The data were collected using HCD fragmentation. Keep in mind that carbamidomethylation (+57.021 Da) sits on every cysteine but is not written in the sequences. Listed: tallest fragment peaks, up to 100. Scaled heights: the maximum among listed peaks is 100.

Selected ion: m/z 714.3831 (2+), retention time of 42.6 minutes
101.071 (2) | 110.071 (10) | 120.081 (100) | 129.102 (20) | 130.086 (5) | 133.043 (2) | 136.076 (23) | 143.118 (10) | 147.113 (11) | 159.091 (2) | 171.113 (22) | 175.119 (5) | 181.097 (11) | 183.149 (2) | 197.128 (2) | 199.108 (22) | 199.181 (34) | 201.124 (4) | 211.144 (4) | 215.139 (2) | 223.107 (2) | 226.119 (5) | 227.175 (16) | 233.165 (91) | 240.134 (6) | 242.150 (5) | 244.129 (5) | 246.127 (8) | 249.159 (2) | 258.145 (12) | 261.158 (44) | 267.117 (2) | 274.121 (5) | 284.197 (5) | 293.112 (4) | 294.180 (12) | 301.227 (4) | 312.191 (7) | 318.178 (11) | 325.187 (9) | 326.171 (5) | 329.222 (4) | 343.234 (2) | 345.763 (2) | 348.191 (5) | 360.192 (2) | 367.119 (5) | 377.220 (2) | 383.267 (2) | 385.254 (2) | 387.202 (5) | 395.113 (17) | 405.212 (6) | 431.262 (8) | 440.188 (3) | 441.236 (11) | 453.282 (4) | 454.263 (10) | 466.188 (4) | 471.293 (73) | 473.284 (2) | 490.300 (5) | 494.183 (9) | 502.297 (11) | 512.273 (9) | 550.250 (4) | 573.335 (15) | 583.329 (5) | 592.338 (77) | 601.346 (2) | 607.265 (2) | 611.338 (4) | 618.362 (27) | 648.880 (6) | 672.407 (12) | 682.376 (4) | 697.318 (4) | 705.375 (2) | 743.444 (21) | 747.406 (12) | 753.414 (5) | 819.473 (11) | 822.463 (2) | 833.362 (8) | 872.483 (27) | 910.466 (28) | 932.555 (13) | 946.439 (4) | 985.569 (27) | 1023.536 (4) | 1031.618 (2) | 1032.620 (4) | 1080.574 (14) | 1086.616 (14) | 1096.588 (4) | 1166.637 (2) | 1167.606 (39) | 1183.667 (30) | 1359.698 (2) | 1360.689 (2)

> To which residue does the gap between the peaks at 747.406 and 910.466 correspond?
Delta = 163.060; match: tyrosine (Y) (residue mass 163.063).

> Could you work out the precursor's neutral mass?
The value is 1426.752 Da, the product of (m/z − 1.00728) and 2.

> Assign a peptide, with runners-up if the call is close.
FLSGLYEFPLNK
Confidence in the match: 99%

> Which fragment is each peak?
m/z 147.11: y1
m/z 471.29: y4
m/z 618.36: y5
m/z 747.41: y6
m/z 910.47: y7
m/z 1023.54: y8
m/z 512.27: y8^2
m/z 1080.57: y9
m/z 261.16: b2
m/z 348.19: b3
m/z 405.21: b4
m/z 1167.61: b10
m/z 129.10: y1-H2O
m/z 130.09: y1-NH3
m/z 244.13: y2-NH3
m/z 453.28: y4-H2O
m/z 454.26: y4-NH3
m/z 387.20: b4-H2O
m/z 233.17: a2
m/z 377.22: a4
m/z 705.38: parent-H2O^2
m/z 143.12: internal-GL-CO
m/z 171.11: internal-GL
m/z 183.15: internal-PL-CO
m/z 201.12: internal-LS
m/z 211.14: internal-PL
m/z 240.13: internal-LSG-H2O
m/z 258.15: internal-LSG
m/z 293.11: internal-YE
m/z 325.19: internal-PLN
m/z 120.08: imm F
m/z 136.08: imm Y

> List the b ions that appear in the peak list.
b2, b3, b4 and b10.

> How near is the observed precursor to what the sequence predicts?
The m/z should be 714.3821 in theory, so the error is +1.4 ppm.

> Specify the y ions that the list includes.
y1, y4, y5, y6, y7, y8 and y9.